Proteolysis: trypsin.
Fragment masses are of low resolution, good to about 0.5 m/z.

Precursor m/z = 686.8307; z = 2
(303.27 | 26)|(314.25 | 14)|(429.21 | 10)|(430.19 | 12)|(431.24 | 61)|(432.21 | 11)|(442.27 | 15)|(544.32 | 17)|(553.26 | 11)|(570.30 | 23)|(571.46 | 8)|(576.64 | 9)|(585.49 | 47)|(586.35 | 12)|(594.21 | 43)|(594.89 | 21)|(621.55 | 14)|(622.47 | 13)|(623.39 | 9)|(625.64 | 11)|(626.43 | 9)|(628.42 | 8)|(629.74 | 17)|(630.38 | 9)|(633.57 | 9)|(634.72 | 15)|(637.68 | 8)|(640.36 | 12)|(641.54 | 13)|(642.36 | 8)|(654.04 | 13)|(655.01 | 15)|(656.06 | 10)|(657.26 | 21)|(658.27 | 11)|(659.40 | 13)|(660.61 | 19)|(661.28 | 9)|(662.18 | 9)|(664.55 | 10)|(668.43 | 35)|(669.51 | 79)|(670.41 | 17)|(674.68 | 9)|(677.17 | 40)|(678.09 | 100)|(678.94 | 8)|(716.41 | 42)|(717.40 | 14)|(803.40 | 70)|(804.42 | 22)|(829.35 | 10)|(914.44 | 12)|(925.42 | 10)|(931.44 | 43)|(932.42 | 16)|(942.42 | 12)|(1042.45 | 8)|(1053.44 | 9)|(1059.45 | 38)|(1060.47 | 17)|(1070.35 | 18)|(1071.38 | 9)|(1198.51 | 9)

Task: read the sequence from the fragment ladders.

Precursor (2+) at m/z 686.8307: neutral mass 1371.647 Da.

The y ladder begins at 19.018 (water plus a proton) and is read from the C-terminus:
y 303.27: +284.25 = possibly F + H, or H + M(+15.99), or K/Q + R (order not shown)
y 431.24: +127.97 = K/Q
y 544.32: +113.08 = L/I
y 659.40: +115.08 = D
y 716.41: +57.01 = G
y 803.40: +86.99 = S
y 931.44: +128.04 = K/Q
y 1059.45: +128.01 = K/Q
Step from the final y ion to the whole peptide (MH+): 313.20 = a gap (residues unknown)

Starting from a proton (1.007), the b series reads from the N-terminus:
b 314.25: +313.24 = a gap (residues unknown)
b 442.27: +128.02 = K/Q
b 570.30: +128.03 = K/Q
b 657.26: +86.96 = S
b 829.35: +172.09 = possibly A + T, or D + G (order not shown)
b 942.42: +113.07 = L/I
b 1070.35: +127.93 = K/Q
b 1198.51: +128.16 = possibly K/Q, or A + G (order not shown)
Between the last b ion and the whole peptide (MH+ - H2O): 156.13 = R

From these steps alone: <313.24>(K/Q)(K/Q)SGDL(K/Q)<128.16>R. L is written for L/I.

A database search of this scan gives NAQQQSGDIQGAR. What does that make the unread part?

- NAQ: calculated 313.139, observed 313.24
- GA: calculated 128.059, observed 128.16
Total: 1371.649 Da calculated, 1371.647 Da from the precursor.

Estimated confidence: 99%
Fragment annotation: y3 at 303.27; y4 at 431.24; y5 at 544.32; y6 at 659.40; y7 at 716.41; y8 at 803.40; y9 at 931.44; y10 at 1059.45; y11++ at 594.21; b3 at 314.25; b4 at 442.27; b5 at 570.30; b6 at 657.26; b8 at 829.35; b9 at 942.42; b10 at 1070.35; b12 at 1198.51; b5-NH3 at 553.26; b6-NH3 at 640.36; b9-NH3 at 925.42; b10-NH3 at 1053.44; y9-NH3 or a9 at 914.44; prec-H2O++ at 678.09; y4 M+1 at 432.21; b5 M+1 at 571.46; b6 M+1 at 658.27; y7 M+1 at 717.40; y8 M+1 at 804.42; y9 M+1 at 932.42; y10 M+1 at 1060.47; b10 M+1 at 1071.38